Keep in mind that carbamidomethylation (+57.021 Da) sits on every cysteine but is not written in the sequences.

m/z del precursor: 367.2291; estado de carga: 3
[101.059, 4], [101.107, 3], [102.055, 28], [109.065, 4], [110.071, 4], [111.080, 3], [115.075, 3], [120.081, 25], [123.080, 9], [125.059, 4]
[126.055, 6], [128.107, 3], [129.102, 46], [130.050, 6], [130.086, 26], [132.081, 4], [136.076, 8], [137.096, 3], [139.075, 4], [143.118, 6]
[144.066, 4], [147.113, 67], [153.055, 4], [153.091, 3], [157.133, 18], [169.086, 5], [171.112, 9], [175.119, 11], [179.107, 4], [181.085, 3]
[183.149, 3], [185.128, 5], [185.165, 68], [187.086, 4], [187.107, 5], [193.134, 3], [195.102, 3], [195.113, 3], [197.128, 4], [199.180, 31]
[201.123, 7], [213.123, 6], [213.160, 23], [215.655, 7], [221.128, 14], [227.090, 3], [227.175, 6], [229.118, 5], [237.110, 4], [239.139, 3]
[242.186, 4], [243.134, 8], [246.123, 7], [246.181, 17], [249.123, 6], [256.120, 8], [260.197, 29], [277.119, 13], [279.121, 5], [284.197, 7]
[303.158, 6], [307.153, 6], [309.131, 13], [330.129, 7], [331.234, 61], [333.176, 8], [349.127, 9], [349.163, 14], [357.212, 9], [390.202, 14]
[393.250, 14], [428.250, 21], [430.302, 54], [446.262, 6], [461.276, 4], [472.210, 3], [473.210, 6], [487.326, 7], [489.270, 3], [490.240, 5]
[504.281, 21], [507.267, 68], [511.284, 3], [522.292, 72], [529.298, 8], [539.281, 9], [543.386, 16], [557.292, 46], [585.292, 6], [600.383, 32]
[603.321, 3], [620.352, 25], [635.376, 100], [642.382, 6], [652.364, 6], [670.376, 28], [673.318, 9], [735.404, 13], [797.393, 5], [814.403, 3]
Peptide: KVEAELVALK [very high, 99%]
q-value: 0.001
Peak assignments:
101.107: a1
102.055: imm. E
129.102: y1-H2O
130.086: y1-NH3
147.113: y1
215.655: y4 2+
242.186: y2-H2O
260.197: y2
284.197: internal-LVA
330.129: internal-EAE
331.234: y3
357.212: b3
428.250: b4
430.302: y4
529.298: a5
539.281: b5-H2O
543.386: y5
557.292: b5
642.382: a6
652.364: b6-H2O
670.376: b6

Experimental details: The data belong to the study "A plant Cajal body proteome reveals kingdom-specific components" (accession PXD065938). Sample source (organism): Nicotiana benthamiana. Experimental condition: material: leaf nuclear fractions and isolated Cajal bodies; extract: fluorescence-activated sorted nuclei and particles, crosslink reversed; method: label-free, Orbitrap Exploris 480, top20 HCD; pooled peak list. The proteins underwent trypsin digestion. Multiply charged fragments may be listed at their singly charged m/z, since the data were charge-deconvoluted.